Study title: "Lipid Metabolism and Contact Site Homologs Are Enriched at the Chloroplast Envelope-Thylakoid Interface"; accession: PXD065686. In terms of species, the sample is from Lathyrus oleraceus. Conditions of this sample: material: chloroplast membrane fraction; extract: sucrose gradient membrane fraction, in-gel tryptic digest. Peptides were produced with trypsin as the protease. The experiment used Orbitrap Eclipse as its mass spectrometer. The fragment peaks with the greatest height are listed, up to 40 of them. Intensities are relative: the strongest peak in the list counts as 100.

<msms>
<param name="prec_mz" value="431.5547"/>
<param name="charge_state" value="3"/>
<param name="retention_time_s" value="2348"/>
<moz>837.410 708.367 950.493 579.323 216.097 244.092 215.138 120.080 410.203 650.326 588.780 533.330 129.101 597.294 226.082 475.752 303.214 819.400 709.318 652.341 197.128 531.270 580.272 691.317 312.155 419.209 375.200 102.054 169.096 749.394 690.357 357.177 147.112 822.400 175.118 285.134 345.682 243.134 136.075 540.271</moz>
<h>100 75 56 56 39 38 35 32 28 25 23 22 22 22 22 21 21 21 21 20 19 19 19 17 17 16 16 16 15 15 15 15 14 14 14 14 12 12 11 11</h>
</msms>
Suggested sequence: VNELEEFERK 99%
PTMs: none | Elemental formula: C56H89N15O20 | Precursor mass error: +1.1 ppm | Share of listed intensity explained: 74% | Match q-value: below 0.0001 | Protein: Inactive ATP-dependent zinc metalloprotease FTSHI 4 (KIW84_051984, A0A9D4WMH4) | Position in protein: 86-95 | Organism: Pisum sativum | Neutral mass: 1291.642 Da | Stretches of unproven order: F7-E8
Annotation: 147.112 -> y_1 | 303.214 -> y_2 | 579.323 -> y_4 | 708.367 -> y_5 | 837.410 -> y_6 | 419.209 -> y_6++ | 950.493 -> y_7 | 475.752 -> y_7++ | 540.271 -> y_8++ | 597.294 -> y_9++ | 129.101 -> y_1-H2O | 690.357 -> y_5-H2O | 345.682 -> y_5-H2O++ | 819.400 -> y_6-H2O | 410.203 -> y_6-H2O++ | 531.270 -> y_8-H2O++ | 588.780 -> y_9-NH3++ | 215.138 -> int EL-CO | 216.097 -> int NE-CO | 226.082 -> int NE-H2O | 243.134 -> int EL | 244.092 -> int NE | 357.177 -> int NEL | 102.054 -> E immonium | 120.080 -> F immonium